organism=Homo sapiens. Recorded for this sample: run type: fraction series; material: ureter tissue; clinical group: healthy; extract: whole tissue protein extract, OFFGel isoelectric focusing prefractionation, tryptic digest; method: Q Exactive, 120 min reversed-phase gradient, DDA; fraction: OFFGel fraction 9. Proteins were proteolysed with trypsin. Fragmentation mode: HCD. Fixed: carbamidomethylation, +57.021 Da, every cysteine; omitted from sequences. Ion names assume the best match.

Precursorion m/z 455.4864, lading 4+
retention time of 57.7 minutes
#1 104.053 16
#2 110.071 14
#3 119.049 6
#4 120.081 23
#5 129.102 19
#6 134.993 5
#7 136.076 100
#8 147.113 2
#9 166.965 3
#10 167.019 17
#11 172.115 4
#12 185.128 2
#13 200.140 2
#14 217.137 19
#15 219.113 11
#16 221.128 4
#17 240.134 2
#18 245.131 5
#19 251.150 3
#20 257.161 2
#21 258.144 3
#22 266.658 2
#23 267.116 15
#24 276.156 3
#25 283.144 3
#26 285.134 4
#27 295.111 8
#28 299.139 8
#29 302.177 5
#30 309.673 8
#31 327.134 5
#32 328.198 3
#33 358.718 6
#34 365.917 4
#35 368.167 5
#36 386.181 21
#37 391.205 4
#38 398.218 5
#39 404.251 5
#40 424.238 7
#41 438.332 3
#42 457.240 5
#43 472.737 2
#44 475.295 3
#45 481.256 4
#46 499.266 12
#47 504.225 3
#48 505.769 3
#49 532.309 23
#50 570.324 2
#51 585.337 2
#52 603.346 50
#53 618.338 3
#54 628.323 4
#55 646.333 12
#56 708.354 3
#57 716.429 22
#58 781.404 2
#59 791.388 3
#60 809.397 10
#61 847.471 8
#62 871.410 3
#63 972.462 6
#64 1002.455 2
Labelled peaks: 147.113 = y1 +K, 276.156 = y2 +E, 404.251 = y3 +K, 532.309 = y5 +GA, 266.658 = y5^2, 603.346 = y6 +A, 302.177 = y6^2, 716.429 = y7 +I, 358.718 = y7^2, 847.471 = y8 +M, 424.238 = y8^2, 505.769 = y9^2 +Y, 386.181 = b3 +TFH, 499.266 = b4 +I, 646.333 = b5 +F, 809.397 = b6 +Y, 972.462 = b7 +Y, 129.102 = y1-H2O, 258.144 = y2-H2O, 585.337 = y6-H2O, 368.167 = b3-H2O, 481.256 = b4-H2O, 628.323 = b5-H2O, 791.388 = b6-H2O, 221.128 = a2, 618.338 = a5, 781.404 = a6, 185.128 = int(IA), 200.140 = int(AK), 217.137 = int(MI-CO), 245.131 = int(MI), 251.150 = int(HI), 257.161 = int(GAK), 267.116 = int(YM-CO), 285.134 = int(FH), 295.111 = int(YM), 299.139 = int(YY-CO), 327.134 = int(YY), 328.198 = int(AGAK), 398.218 = int(FHI), 104.053 = imm. M, 110.071 = imm. H, 120.081 = imm. F, 136.076 = imm. Y
Candidates, best first:
- TFHIFYYMIAGAKEK	0.99
Modified residues: none
Formula: C88H127N19O21S
Error: -0.5 ppm
Share of listed intensity explained: 84%
From protein: Myosin-11 (MYH11, P35749)
Position in protein: 280-294
Organism: Homo sapiens
Observed mass: 1817.916 Da
Residues the ladder does not order: T1-H3, G11-A12